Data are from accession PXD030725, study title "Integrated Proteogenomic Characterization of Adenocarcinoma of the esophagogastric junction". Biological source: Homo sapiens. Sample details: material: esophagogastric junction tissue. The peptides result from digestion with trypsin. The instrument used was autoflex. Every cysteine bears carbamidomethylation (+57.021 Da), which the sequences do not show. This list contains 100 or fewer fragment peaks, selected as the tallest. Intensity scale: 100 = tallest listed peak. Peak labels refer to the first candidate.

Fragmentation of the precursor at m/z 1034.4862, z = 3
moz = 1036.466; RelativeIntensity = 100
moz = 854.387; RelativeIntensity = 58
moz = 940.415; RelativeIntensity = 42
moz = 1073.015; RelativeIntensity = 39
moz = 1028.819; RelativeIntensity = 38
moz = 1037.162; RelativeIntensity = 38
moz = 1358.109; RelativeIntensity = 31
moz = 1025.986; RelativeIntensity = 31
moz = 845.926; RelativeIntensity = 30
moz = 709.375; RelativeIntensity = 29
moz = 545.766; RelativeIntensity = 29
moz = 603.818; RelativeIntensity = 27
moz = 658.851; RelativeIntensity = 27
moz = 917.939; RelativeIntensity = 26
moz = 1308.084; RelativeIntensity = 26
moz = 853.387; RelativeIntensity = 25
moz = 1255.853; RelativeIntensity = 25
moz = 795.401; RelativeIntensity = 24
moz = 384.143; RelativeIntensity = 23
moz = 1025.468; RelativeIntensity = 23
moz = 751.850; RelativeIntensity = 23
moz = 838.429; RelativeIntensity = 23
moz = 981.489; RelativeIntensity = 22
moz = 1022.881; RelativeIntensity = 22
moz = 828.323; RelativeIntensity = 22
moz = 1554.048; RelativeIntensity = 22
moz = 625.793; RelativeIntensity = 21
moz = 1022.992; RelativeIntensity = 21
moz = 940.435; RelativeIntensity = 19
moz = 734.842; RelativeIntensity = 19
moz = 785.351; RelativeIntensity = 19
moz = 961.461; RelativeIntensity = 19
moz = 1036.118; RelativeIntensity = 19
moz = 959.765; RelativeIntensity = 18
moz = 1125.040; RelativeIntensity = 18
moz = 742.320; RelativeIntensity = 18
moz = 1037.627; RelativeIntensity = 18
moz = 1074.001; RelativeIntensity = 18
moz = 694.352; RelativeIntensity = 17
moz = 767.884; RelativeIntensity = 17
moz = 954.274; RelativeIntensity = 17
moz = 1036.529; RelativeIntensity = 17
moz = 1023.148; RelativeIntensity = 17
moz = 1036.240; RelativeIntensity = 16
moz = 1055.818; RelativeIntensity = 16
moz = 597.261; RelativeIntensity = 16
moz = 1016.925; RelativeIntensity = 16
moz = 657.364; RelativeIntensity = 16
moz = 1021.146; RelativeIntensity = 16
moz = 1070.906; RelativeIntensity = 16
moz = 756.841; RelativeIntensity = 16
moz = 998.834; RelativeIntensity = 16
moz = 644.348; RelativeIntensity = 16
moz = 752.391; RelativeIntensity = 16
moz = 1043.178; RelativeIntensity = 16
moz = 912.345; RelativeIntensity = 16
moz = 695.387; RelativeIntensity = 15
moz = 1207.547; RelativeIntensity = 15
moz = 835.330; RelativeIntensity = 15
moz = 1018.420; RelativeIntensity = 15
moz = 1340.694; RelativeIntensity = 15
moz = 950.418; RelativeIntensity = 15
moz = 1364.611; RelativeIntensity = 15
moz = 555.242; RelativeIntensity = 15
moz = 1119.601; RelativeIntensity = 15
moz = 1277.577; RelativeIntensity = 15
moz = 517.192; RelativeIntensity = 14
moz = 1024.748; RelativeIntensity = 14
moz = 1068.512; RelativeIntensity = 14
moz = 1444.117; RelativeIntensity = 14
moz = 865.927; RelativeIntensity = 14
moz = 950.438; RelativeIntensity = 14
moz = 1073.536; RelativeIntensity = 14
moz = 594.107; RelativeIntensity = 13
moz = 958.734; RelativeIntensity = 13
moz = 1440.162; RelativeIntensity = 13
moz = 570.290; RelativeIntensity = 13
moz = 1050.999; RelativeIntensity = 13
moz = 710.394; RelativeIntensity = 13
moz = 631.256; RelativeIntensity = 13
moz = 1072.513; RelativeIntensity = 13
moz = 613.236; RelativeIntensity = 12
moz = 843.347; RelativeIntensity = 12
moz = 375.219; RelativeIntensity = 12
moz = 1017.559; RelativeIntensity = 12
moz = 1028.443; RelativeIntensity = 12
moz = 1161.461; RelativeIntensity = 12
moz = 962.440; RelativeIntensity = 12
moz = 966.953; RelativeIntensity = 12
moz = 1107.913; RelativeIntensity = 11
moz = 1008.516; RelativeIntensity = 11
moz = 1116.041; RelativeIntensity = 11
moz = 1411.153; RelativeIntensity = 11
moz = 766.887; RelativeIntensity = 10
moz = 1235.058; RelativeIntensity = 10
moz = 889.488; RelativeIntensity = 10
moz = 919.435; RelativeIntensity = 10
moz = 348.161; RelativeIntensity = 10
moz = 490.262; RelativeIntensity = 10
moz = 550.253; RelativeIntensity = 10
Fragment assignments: 375.219 = y3 | 490.262 = b4 | 545.766 = b10^2 | 625.793 = y11-18^2 | 658.851 = b12^2 | 709.375 = b13^2 | 756.841 = y13^2 | 766.887 = b14^2 | 785.351 = y14^2 | 795.401 = b15^2 | 853.387 = y7 | 940.415 = y8 | 1028.819 = parent-17^3 | 1036.466 = y9-17 | 1072.513 = b10-18 | 1073.015 = b20-17^2 | 1073.536 = b10-17 | 1116.041 = b21-18^2 | 1125.040 = b21^2
Sequence: KYPTDGSEIVLLTDGEDNTISGCFNEVK
Est. probability: 0.90
Precursor error: -5.8 ppm
Matched intensity: 26%
Bonds covered: 9 of 27
Taxon: Homo sapiens
Observed mass: 3100.437 Da
Stretches of unproven order: K1-T4, D5-V10, E16-I20, G22-N25, E26-K28